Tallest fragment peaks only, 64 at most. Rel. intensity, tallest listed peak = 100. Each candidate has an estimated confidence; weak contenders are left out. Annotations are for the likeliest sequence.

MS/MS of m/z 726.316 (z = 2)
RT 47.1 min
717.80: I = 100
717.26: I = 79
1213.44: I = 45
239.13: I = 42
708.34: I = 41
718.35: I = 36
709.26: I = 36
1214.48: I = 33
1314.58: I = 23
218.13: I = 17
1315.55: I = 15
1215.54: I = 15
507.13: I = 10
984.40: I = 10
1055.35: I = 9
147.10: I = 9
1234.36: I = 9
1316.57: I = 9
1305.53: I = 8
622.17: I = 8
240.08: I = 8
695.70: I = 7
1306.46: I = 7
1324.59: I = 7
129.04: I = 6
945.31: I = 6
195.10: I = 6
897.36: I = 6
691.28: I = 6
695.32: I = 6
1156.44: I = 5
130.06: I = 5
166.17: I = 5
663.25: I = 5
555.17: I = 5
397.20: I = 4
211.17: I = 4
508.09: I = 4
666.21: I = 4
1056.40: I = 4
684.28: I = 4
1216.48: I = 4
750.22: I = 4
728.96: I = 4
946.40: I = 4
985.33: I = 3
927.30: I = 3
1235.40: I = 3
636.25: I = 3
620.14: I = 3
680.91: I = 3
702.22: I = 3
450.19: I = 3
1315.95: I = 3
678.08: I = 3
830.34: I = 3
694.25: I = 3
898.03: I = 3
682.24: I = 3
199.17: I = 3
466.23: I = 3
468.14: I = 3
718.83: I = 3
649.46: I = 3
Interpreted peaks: 147.10 y1 +K; 218.13 y2 +A; 507.13 y4 +C[Carbamidomethyl]E; 622.17 y5 +D; 750.22 y6 +Q; 897.36 y7 +F; 984.40 y8 +S; 1055.35 y9 +A; 1156.44 y10 +T; 1213.44 y11 +G; 1314.58 y12 +T; 239.13 b2 +HT; 397.20 b4 +GT; 468.14 b5 +A; 555.17 b6 +S; 702.22 b7 +F; 830.34 b8 +Q; 945.31 b9 +D; 1234.36 b11 +C[Carbamidomethyl]E; 1305.53 b12 +A; 129.04 y1-H2O; 450.19 b5-H2O; 684.28 b7-H2O; 927.30 b9-H2O; 211.17 a2; 717.26 prec-H2O 2+; 508.09 y4 M+1; 946.40 b9 M+1; 985.33 y8 M+1; 1056.40 y9 M+1; 1214.48 y11 M+1; 1235.40 b11 M+1; 1306.46 b12 M+1; 1315.55 y12 M+1
First choice: HTGTASFQDC[Carbamidomethyl]EAK
Match probability: 99%
Modifications: carbamidomethylation on C10
Bonds covered: 11 of 12
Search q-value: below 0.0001
Measured neutral mass: 1450.617 Da
Order not fixed by the main ion series: C10-E11

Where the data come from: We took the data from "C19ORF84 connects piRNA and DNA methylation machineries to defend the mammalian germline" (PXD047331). Taxon: Mus musculus. The digest was prepared with trypsin. The mass spectrometer used was Orbitrap Fusion Lumos, with HCD as the fragmentation method. Fragment tolerance: 0.5 m/z.